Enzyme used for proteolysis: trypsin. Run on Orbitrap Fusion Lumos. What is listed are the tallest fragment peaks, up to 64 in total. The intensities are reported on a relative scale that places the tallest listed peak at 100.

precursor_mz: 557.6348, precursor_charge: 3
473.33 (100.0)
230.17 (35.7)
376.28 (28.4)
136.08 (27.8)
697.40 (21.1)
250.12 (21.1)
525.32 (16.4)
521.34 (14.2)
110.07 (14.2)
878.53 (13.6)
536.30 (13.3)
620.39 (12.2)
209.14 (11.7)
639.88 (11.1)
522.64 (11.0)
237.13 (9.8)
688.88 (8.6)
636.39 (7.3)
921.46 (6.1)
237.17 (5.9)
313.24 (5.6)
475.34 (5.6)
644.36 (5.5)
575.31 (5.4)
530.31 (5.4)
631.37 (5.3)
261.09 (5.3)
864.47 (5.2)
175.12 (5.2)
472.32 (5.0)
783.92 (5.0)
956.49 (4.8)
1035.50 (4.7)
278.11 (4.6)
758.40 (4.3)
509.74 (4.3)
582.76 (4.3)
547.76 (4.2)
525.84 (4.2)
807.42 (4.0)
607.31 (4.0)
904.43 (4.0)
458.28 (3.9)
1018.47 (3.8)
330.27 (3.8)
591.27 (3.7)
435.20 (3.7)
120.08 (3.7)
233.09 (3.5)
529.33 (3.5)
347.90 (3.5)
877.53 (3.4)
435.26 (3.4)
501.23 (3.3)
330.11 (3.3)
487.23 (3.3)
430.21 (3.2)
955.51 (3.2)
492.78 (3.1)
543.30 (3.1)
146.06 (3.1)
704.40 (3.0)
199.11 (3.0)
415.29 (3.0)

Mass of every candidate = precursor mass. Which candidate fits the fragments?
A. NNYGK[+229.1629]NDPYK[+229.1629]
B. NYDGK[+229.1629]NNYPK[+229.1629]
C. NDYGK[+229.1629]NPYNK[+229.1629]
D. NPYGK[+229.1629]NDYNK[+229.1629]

Choose B, NYDGK[+229.1629]NNYPK[+229.1629]. Matching the b and y ions to the spectrum gives 3 for A, 11 for B, 5 for C and 1 for D.

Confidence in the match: secure
Peak annotations: 376.28 = y1, 473.33 = y2, 237.17 = y2 2+, 636.39 = y3, 864.47 = y5, 639.88 = y7 2+, 697.40 = y8 2+, 278.11 = b2, 807.42 = b5, 921.46 = b6, 1035.50 = b7, 631.37 = y7-NH3 2+, 688.88 = y8-NH3 2+, 261.09 = b2-NH3, 904.43 = b6-NH3, 1018.47 = b7-NH3, 509.74 = b7-NH3 2+, 591.27 = b8-NH3 2+, 250.12 = a2, 415.29 = internal GK[+229.1629], 529.33 = internal GK[+229.1629]N, 530.31 = internal DGK[+229.1629], 644.36 = internal DGK[+229.1629]N, 136.08 = immonium Y, 230.17 = intact tag